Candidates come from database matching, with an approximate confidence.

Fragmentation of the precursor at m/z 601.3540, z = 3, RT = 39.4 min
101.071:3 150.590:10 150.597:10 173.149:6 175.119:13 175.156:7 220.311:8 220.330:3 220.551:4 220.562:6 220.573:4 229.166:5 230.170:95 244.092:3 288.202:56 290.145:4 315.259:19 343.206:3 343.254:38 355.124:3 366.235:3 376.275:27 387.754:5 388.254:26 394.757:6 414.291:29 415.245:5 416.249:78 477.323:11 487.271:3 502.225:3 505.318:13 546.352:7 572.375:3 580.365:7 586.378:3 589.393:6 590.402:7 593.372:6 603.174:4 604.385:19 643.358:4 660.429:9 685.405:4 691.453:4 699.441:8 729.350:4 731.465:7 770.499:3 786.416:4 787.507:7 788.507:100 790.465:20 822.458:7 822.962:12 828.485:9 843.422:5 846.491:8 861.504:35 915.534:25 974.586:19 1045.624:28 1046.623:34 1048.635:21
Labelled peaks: 175.119 = y1 | 387.754 = y4 2+ | 487.271 = b3 | 786.416 = b6 | 685.405 = y10-NH3 2+ | 230.170 = intact tag
Best hit: (+229.16)-DAAEVALEEIK(+229.16)R
Confidence: good
Other possibilities: none in contention
Precursor mass error: +2.8 ppm | Explained intensity: 13% | Backbone bonds with an ion: 4 of 11 | Protein match: Iron-containing alcohol dehydrogenase (DQK91_21595, A0A6P1Z9T4) | Protein positions: 322-333 | Taxon: Oceanidesulfovibrio marinus | Precursor neutral mass: 1801.040 Da

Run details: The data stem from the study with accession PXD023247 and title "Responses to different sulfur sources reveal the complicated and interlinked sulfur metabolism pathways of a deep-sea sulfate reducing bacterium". Species: Oceanidesulfovibrio marinus. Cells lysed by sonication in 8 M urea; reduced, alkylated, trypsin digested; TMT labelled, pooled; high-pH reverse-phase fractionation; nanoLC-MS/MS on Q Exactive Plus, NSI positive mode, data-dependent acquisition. Sample conditions: run type: fraction series; strain: CS1; material: cells. The proteins underwent trypsin digestion. Instrument: Q Exactive Plus, HCD.